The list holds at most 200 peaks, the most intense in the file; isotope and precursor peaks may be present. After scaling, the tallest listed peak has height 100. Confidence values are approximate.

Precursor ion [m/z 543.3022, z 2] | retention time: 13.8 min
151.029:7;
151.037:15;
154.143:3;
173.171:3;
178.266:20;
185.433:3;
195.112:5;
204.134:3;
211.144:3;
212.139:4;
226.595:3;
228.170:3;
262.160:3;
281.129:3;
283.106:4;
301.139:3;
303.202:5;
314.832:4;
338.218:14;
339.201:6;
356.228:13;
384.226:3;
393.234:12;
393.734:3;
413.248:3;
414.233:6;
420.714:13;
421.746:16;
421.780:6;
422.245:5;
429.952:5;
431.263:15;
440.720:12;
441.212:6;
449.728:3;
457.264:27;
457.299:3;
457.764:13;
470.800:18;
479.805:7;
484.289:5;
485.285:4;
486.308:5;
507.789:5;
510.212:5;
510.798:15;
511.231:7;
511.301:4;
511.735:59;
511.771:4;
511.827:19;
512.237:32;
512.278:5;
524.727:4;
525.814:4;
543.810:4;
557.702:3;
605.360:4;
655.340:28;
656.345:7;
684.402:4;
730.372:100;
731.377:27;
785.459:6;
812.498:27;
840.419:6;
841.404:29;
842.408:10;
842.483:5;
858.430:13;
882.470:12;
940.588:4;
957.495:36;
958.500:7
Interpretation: KVQPSDQVGK
Probability correct: 99%
Formula: C46H80N14O16 | Monoisotopic mass: 1084.5877 Da | Error: +2.0 ppm | Explained intensity: 44% | Cleavages seen: 6 of 9 | Neutral mass: 1084.590 Da | Order not shown by the fragments: P4-D6, G9-K10
Peak labels: y_2 (204.134), b_2-NH3 (211.144), b_2 (228.170), y_3 (303.202), b_3-H2O (338.218), b_3-NH3 (339.201), b_3 (356.228), y_4-H2O (413.248), y_4-NH3 (414.233), y_8-H2O²⁺ (420.714), y_4 (431.263), b_6 (655.340), b_6 iso1 (656.345), y_7 (730.372), y_7 iso1 (731.377), y_8-H2O (840.419), y_8-NH3 (841.404), y_8-NH3 iso1 (842.408), y_8 (858.430), b_8 (882.470), y_9 (957.495), y_9 iso1 (958.500)

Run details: Organism of origin: Homo sapiens. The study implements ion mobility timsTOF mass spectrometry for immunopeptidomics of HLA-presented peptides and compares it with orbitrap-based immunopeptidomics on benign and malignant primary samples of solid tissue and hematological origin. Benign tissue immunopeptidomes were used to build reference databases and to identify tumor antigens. Conditions of this sample: extract: HLA ligand immunoaffinity purification; method: Orbitrap Fusion Lumos DDA. These peptides were analyzed without prior protease digestion. Note that fragmentation was by CID.